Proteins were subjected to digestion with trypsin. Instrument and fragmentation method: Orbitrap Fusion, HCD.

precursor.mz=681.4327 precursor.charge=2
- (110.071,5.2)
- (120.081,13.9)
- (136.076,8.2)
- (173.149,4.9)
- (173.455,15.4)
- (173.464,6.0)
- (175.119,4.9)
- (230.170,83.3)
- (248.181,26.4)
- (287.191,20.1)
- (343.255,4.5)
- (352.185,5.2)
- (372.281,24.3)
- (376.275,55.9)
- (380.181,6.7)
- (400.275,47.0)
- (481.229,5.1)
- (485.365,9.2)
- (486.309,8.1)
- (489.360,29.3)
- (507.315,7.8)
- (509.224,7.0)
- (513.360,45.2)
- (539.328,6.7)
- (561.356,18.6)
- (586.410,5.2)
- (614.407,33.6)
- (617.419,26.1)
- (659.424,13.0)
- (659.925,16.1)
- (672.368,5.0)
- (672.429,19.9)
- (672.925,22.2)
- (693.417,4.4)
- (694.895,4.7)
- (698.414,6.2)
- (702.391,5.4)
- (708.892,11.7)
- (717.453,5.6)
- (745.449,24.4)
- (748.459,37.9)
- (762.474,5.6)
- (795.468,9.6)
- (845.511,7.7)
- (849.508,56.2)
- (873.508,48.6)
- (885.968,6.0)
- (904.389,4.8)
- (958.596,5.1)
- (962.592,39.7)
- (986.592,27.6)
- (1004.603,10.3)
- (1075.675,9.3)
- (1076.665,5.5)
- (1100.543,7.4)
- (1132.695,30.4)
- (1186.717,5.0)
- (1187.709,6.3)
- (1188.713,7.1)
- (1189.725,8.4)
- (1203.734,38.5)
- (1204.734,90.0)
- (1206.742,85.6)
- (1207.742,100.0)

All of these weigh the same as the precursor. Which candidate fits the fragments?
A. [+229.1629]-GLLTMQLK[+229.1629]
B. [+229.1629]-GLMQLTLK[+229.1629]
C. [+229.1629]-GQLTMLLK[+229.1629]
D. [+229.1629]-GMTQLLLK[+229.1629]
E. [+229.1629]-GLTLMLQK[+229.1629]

A = [+229.1629]-GLLTMQLK[+229.1629].

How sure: confident, 99%
Matched peaks: 230.170 [cleaved tag]; 287.191 [b1]; 372.281 [a2]; 376.275 [y1]; 400.275 [b2]; 485.365 [a3]; 489.360 [y2]; 513.360 [b3]; 586.410 [a4]; 614.407 [b4]; 617.419 [y3]; 672.429 [precursor-H2O++]; 672.925 [precursor-NH3++]; 717.453 [a5]; 745.449 [b5]; 748.459 [y4]; 845.511 [a6]; 849.508 [y5]; 873.508 [b6]; 958.596 [a7]; 962.592 [y6]; 986.592 [b7]; 1075.675 [y7]